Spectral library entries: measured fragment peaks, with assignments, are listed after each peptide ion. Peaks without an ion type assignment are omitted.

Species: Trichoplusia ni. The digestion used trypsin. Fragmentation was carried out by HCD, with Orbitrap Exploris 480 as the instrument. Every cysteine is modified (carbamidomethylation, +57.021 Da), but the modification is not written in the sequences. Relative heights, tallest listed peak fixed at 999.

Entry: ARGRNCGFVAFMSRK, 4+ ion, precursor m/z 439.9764
<peaks>
> Mz:120.081; I:999; assignment:Imm-F
> Mz:129.102; I:45; assignment:y1-H2O
> Mz:130.086; I:25; assignment:y1-NH3
> Mz:147.113; I:52; assignment:y1
> Mz:191.118; I:38; assignment:int(AF-CO)
> Mz:219.111; I:15; assignment:int(AF)
> Mz:258.126; I:17; assignment:b7+++
> Mz:261.147; I:47; assignment:y4++
> Mz:334.683; I:63; assignment:y5++
> Mz:373.219; I:25; assignment:y3-NH3
> Mz:375.179; I:18; assignment:int(MSR)
> Mz:386.685; I:255; assignment:b7++
> Mz:390.245; I:332; assignment:y3
> Mz:451.706; I:19; assignment:b8-NH3++
> Mz:460.219; I:701; assignment:b8++
> Mz:504.261; I:26; assignment:y4-NH3
> Mz:509.753; I:554; assignment:b9++
> Mz:521.286; I:543; assignment:y4
> Mz:522.247; I:20; assignment:int(FMSR)
> Mz:545.272; I:654; assignment:b10++
> Mz:618.805; I:85; assignment:b11++
> Mz:619.308; I:87; assignment:b11++ M+1
> Mz:651.334; I:39; assignment:y5-NH3
> Mz:668.355; I:303; assignment:y5
> Mz:739.392; I:140; assignment:y6
> Mz:755.341; I:24; assignment:b7-NH3
> Mz:902.404; I:31; assignment:b8-NH3
> Mz:919.435; I:17; assignment:b8
</peaks>
Match confidence: very strong, 99%